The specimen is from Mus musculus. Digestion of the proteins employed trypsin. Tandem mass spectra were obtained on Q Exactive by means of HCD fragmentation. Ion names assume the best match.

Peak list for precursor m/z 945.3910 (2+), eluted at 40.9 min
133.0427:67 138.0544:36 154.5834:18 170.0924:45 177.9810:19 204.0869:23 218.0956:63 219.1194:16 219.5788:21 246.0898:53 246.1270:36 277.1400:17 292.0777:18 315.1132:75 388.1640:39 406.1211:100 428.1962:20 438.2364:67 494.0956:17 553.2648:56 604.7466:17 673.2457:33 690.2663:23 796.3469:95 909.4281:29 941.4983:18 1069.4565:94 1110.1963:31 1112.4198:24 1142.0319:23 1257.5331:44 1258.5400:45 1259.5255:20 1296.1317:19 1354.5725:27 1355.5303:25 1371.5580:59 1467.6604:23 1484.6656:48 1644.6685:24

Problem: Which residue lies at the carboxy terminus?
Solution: The residue is lysine (K).

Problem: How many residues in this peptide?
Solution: Residues: 16.

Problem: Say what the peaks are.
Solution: Imm-C(cam) (133.0427), a2 (218.0956), b2 (246.0898), MC(+57.02) internal (292.0777), C(+57.02)LN internal (388.1640), b3 (406.1211), y4 (438.2364), y5 (553.2648), b6-NH3 (673.2457), b6 (690.2663), y7 (796.3469), y8 (909.4281), y9 (1069.4565), y11 (1257.5331), y11 iso1 (1258.5400), y12 (1371.5580), y13 (1484.6656), y14 (1644.6685)

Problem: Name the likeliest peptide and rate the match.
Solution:
1. NMC(+57.02)LNGMC(+57.02)INEDGSFK: 99%

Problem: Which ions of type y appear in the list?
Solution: y4, y5, y7, y8, y9, y11, y12, y13 and y14.

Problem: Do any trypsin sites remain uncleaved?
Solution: Zero missed sites.